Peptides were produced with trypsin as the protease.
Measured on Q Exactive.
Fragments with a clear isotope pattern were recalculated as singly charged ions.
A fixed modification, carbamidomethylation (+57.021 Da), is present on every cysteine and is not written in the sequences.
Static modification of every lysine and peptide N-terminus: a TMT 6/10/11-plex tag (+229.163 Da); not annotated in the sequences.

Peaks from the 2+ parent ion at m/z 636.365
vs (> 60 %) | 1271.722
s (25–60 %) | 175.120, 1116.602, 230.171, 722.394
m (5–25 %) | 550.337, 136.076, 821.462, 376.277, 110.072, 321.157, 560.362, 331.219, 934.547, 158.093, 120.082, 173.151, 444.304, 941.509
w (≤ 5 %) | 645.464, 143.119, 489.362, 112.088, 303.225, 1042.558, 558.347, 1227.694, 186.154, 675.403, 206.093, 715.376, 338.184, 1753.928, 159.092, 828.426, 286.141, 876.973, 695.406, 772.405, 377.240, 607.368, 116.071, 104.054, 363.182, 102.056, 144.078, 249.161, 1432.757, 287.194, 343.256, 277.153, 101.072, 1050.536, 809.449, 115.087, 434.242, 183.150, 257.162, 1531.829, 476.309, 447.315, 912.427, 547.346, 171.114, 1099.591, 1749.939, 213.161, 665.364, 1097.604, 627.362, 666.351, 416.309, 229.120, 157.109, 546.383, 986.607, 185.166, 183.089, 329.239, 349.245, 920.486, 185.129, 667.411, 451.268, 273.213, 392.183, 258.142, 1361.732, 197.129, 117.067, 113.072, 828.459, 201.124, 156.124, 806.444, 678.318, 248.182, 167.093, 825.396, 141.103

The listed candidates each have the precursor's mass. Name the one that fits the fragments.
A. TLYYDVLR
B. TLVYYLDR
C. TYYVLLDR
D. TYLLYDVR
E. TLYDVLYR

(E)

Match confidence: 99%
Assignments: 112.088: R-NH3 immonium, 136.076: Y immonium, 157.109: y(1)-H2O, 158.093: y(1)-NH3, 175.120: y(1), 230.171: intact tag, 303.225: a(1), 321.157: y(2)-NH3, 331.219: b(1), 338.184: y(2), 392.183: int(LYD), 416.309: a(2), 434.242: y(3)-NH3, 444.304: b(2), 451.268: y(3), 550.337: y(4), 607.368: b(3), 627.362: precursor-H2O^2+, 665.364: y(5), 722.394: b(4), 821.462: b(5), 828.426: y(6), 934.547: b(6), 941.509: y(7), 1097.604: b(7), 1271.722: precursor